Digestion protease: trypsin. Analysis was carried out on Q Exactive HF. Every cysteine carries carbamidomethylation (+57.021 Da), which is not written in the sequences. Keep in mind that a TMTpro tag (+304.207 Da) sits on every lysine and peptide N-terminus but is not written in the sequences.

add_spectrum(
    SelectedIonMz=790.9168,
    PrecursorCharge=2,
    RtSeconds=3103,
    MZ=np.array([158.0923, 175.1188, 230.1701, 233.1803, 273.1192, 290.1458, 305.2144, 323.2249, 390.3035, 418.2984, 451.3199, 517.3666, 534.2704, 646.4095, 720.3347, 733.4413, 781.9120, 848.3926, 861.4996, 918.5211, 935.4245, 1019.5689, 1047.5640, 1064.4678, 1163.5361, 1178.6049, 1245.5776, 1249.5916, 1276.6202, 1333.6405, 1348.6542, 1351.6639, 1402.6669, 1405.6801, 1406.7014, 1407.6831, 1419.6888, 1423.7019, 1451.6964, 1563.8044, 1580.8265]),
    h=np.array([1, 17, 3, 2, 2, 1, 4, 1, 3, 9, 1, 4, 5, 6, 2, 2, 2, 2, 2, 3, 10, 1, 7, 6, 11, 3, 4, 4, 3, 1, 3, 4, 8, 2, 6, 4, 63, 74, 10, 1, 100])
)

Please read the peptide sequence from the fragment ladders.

The precursor is at m/z 790.9168, its charge is 2+, and its neutral mass is 1579.819 Da.

y series (read from the C-terminus; start 19.018, water plus a proton):
y1 175.1188: +156.1010 = R
y2 290.1458: +115.0270 = D
y4 534.2704: +244.1246 = possibly F + P, or L/I + M (order not shown)
y ion 720.3347: +186.0643 = possibly W, or A + D, or E + G (order not shown)
y ion 848.3926: +128.0579 = Q
y ion 935.4245: +87.0319 = S
y ion 1064.4678: +129.0433 = E
y ion 1163.5361: +99.0683 = V
The gap from the last y ion to the whole peptide (MH+) is 417.29, which corresponds to L/I with the terminal +304.21

In the b series, reading runs from the N-terminus and begins at a proton (1.007):
b1 418.2984: +417.2911 = L/I with the terminal +304.21
b2 517.3666: +99.0682 = V
b3 646.4095: +129.0429 = E
b4 733.4413: +87.0318 = S
b5 861.4996: +128.0583 = Q
b6 918.5211: +57.0215 = G
b7 1047.5640: +129.0429 = E
b8 1178.6049: +131.0409 = M
Between the last b ion and the whole peptide (MH+ - H2O): 384.21 = a gap that this step does not resolve

Across the two ladders, b 1178.6049 to the complement of y 290.1458: 113.08 = L/I

Matched peptide: LVESQGEMIDR. Calculated mass: 1579.820 Da. Note that the steps do not separate L from I.

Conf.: 99%
Peak labels: y1 175.12, y2 290.15, y4 534.27, y6 720.33, y7 848.39, y8 935.42, y9 1064.47, y10 1163.54, b1 418.30, b2 517.37, b3 646.41, b4 733.44, b5 861.50, b6 918.52, b7 1047.56, b8 1178.60, y1-17 158.09, y2-17 273.12, a1 390.30, a7 1019.57, parent-18^2+ 781.91, parent 1580.83, whole tag 305.21